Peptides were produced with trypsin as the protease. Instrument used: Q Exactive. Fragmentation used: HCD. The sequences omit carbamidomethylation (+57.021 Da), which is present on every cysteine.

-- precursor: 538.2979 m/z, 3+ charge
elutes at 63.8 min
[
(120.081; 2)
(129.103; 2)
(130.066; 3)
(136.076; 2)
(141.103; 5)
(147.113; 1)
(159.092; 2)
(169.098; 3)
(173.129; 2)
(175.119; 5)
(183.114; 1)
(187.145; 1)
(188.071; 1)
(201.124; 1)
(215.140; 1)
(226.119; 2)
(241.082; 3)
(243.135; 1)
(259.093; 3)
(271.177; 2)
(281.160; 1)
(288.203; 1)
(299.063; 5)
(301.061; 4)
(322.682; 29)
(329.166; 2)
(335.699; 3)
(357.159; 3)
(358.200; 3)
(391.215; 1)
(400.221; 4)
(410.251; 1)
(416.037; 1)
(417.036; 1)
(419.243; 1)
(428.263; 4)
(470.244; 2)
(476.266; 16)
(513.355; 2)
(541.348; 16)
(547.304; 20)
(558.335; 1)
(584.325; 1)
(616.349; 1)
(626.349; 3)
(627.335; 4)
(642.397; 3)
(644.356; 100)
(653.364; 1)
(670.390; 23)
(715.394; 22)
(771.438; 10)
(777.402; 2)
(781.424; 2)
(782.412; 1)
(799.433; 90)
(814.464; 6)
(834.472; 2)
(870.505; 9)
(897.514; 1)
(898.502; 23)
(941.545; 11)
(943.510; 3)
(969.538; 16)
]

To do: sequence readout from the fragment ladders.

The neutral mass of the precursor (m/z 538.2979, 3+) is 1611.872 Da.

y ions read from the C-terminal end; the starting point is water plus a proton (19.018):
y1 175.119: +156.101 = R
y2 288.203: +113.084 = L/I
y3 419.243: +131.040 = M
y4 476.266: +57.023 = G
y5 547.304: +71.038 = A
y6 644.356: +97.052 = P
y7 715.394: +71.038 = A
y8 814.464: +99.070 = V
y9 943.510: +129.046 = E
Subtracting the last y ion from MH+: 669.37 = a stretch that the mass alone does not identify

b series from the N-terminal end, starting value H+ (1.007):
b? 428.263: +427.256 = a stretch that the mass alone does not identify
b? 541.348: +113.085 = L/I
b? 670.390: +129.042 = E
b? 799.433: +129.043 = E
b? 898.502: +99.069 = V
b? 969.538: +71.036 = A

These singly charged ions give only part of the sequence: [427.256 Da]LEEVAPAGMLR. Read L as L or I.

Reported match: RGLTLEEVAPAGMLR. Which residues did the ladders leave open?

427.256 = RGLT (calculated 427.254)
Whole peptide: calculated 1611.877 Da, measured 1611.872.

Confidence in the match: high
Annotated peaks: y6 (644.356) | b7 (799.433) | y6++ (322.682) | b8 (898.502) | b6 (670.390) | y7 (715.394) | y5 (547.304) | b9 (969.538) | y4 (476.266) | b5 (541.348) | a9 (941.545) | a7 (771.438) | a8 (870.505) | y8 (814.464) | y1 (175.119) | internal AP-CO (141.103) | b7++ (400.221) | b4 (428.263) | y6-NH3 (627.335) | internal AP (169.098) | y9 (943.510) | b6++ (335.699) | internal EE (259.093) | y7++ (358.200) | internal PAGM (357.159) | internal EE-H2O (241.082) | a6 (642.397) | internal PAG (226.119) | b7-H2O (781.424) | a5 (513.355) | b5++ (271.177) | internal PAGML (470.244) | y3 (419.243) | y2 (288.203) | b7-H2O++ (391.215) | internal LE (243.135) | b7-NH3 (782.412) | b6-NH3 (653.364) | internal LT-CO (187.145) | b4-H2O (410.251) | internal LT (215.140)